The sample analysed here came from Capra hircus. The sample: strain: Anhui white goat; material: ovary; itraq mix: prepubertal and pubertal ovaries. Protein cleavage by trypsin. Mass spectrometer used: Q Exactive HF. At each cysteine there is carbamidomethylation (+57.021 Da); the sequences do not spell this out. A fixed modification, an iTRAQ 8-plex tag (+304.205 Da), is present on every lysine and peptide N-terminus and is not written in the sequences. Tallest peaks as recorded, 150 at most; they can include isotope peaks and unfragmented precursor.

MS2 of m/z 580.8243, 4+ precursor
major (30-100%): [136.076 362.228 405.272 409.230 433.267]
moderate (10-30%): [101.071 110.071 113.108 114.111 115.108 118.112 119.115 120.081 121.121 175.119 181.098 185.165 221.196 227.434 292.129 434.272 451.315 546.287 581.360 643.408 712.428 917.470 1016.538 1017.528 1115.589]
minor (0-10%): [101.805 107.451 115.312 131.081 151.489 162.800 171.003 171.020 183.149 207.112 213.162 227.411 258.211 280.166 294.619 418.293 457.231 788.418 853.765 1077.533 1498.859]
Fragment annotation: [(175.12, "y1 +R"), (409.23, "y3 +PH"), (546.29, "y4 +H"), (788.42, "y6 +EL"), (917.47, "y7 +E"), (1016.54, "y8 +V"), (1115.59, "y9 +V"), (362.23, "b1 +G"), (433.27, "b2 +A"), (643.41, "b4 +PI"), (712.43, "b5-H2O"), (405.27, "a2"), (292.13, "int YQ"), (457.23, "int VVEE"), (101.07, "imm. Q"), (110.07, "imm. H"), (136.08, "imm. Y"), (113.11, "reporter ion"), (114.11, "reporter ion"), (115.11, "reporter ion"), (118.11, "reporter ion"), (119.12, "reporter ion"), (121.12, "reporter ion"), (434.27, "b2 M+1")]
Top candidate: GAPISAYQIVVEELHPHR (prob. 0.99)
Formula: C98[13C]7H166N29[15N]O29
Precursor error: +1.7 ppm
Backbone bonds with an ion: 10 of 17
Protein match: Receptor-type tyrosine-protein phosphatase kappa (PTPRK, A0A452EB78)
Location: 623-640
Protein's organism: Capra hircus